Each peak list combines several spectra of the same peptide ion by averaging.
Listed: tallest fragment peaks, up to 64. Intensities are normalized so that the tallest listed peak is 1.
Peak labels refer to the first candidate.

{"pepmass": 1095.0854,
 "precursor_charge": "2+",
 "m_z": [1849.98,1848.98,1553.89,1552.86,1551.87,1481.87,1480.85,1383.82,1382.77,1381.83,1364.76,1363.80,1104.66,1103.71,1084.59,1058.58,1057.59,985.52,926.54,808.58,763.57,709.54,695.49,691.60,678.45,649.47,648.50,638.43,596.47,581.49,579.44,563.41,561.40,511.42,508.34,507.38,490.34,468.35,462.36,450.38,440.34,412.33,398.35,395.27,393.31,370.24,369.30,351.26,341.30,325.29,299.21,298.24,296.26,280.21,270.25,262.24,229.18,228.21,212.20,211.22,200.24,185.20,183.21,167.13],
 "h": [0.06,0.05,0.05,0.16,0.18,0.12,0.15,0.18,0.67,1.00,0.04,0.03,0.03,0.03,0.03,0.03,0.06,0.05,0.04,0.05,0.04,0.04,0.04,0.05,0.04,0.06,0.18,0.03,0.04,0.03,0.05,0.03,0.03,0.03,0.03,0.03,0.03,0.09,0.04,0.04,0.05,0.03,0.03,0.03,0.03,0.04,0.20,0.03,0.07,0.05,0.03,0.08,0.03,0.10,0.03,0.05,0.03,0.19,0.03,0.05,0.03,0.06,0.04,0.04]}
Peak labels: a2 (200.24), b2-NH3 (211.22), b2 (228.21), y2 (262.24), b3 (341.30), y4 (462.36), b5-H2O (507.38), b5-NH3 (508.34), y5 (561.40), b6 (638.43), y6 (648.50), y6 isotope (649.47), b7 (709.54), y7 (763.57), b8 (808.58), y8 (926.54), y9 (1057.59), y9 isotope (1058.58), y12-H2O (1363.80), y12-NH3 (1364.76), y12 (1381.83), y12 isotope (1382.77), y13 (1480.85), y13 isotope (1481.87), y14 (1551.87), y14 isotope (1552.86), y17 (1848.98), y17 isotope (1849.98)
Sequence: LNLPSIAVPNLMYDSVTVSR - almost certain
Chemical formula: C97H161N25O30S | Intensity explained: 67% | Bonds covered: 12 of 19 | Residues whose order the peaks leave open: L1-N2, P4-I6, P9-L11, T17-V18, S19-R20

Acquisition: Organism of origin: Zea mays. Peptide fragmentation: HCD. Fragments were measured at unit resolution, so match them within 0.5 m/z.